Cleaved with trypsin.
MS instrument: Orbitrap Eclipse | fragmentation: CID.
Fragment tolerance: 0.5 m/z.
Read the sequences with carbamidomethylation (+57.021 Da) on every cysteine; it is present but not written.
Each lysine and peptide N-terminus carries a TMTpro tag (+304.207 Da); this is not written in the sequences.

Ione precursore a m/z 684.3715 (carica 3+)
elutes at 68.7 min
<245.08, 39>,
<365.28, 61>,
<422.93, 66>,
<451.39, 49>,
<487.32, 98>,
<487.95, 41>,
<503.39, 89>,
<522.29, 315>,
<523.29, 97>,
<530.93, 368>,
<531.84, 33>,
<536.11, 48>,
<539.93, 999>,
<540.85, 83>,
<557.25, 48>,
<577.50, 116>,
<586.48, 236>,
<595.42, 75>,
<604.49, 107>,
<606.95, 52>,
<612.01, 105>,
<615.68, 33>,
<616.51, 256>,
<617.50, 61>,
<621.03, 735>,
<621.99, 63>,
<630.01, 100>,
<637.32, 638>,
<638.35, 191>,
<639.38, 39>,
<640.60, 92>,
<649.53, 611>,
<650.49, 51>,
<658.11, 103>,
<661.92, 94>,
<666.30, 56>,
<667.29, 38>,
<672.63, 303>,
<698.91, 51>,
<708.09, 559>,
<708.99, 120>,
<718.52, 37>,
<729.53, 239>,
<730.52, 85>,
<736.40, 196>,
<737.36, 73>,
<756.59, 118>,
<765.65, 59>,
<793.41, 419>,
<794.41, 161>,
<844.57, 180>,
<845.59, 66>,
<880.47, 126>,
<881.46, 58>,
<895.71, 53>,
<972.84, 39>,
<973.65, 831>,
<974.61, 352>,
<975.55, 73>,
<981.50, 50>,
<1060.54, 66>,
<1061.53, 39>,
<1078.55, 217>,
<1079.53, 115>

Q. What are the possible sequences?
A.
1. VVILDEPTSGVDPYSR (99%)

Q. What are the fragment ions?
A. 487.32 is b6++; 503.39 is b2+; 522.29 is y4+; 523.29 is y4+ isotope; 530.93 is y10-H2O++; 539.93 is y10++; 577.50 is b8-H2O++; 586.48 is b8++; 595.42 is y11-H2O++; 604.49 is y11++; 616.51 is b3+; 617.50 is b3+ isotope; 621.03 is b9-H2O++; 630.01 is b9++; 637.32 is y5+; 638.35 is y5+ isotope; 649.53 is b10-H2O++; 661.92 is y12++; 698.91 is b11-H2O++; 708.09 is b11++; 729.53 is b4+; 730.52 is b4+ isotope; 736.40 is y6+; 737.36 is y6+ isotope; 756.59 is b12-H2O++; 765.65 is b12++; 793.41 is y7+; 794.41 is y7+ isotope; 844.57 is b5+; 845.59 is b5+ isotope; 880.47 is y8+; 881.46 is y8+ isotope; 895.71 is b14++; 973.65 is b6+; 974.61 is b6+ isotope; 981.50 is y9+; 1060.54 is y10-H2O+; 1078.55 is y10+; 1079.53 is y10+ isotope

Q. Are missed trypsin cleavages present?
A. No, none.